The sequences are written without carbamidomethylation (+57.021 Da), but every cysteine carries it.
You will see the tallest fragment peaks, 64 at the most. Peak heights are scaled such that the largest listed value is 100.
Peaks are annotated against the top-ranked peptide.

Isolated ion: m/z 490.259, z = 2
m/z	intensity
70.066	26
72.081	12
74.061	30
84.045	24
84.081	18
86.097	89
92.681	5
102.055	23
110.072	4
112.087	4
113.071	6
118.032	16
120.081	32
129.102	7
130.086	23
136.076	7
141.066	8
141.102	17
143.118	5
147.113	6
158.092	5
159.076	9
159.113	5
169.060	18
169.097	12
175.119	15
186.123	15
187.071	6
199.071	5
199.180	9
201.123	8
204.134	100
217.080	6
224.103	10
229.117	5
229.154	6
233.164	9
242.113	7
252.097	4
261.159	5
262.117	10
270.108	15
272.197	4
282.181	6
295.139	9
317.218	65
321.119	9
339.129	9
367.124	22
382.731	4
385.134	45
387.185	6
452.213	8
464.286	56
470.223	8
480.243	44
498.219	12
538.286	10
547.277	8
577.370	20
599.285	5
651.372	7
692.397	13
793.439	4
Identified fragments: nothing assigned
Leading candidate: unassigned

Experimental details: Sample conditions: method: data-dependent acquisition. enzyme=trypsin. MS2 fragmentation method: HCD.